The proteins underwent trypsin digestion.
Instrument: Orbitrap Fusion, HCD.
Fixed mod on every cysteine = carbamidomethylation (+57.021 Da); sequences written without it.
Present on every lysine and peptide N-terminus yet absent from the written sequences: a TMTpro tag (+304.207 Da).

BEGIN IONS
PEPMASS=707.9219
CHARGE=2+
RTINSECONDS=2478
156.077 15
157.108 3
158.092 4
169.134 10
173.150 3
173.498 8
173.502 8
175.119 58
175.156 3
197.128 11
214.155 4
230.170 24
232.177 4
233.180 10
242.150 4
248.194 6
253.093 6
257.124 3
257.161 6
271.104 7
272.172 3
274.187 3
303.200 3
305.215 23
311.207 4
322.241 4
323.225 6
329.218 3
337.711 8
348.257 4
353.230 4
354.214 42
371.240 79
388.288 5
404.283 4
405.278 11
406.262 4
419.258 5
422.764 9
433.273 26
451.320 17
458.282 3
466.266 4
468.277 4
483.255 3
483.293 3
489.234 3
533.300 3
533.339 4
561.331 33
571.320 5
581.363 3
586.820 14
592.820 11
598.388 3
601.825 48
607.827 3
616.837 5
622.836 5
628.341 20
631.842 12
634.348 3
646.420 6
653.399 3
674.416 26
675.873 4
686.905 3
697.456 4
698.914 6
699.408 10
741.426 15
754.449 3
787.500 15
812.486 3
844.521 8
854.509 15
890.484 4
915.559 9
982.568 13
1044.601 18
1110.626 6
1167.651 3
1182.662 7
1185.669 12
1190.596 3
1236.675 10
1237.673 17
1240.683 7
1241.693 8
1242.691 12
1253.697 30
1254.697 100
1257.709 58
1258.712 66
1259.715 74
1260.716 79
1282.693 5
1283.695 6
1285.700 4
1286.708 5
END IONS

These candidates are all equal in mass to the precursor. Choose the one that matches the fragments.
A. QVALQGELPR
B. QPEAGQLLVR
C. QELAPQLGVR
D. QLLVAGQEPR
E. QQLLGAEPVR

Answer: E

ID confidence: 99%
Labelled peaks: y1-H2O 157.11 | y1-NH3 158.09 | y1 175.12 | LGA internal 242.15 | y2-NH3 257.16 | y2 274.19 | cleaved tag 305.22 | y3-H2O 353.23 | y3-NH3 354.21 | y3 371.24 | a1 405.28 | b1 433.27 | y4-NH3 483.26 | a2 533.34 | b2 561.33 | y5 571.32 | y6 628.34 | a3 646.42 | b3 674.42 | precursor-H2O²⁺ 698.91 | precursor-NH3²⁺ 699.41 | y7 741.43 | b4 787.50 | b5 844.52 | y8 854.51 | b6 915.56 | y9 982.57 | b7 1044.60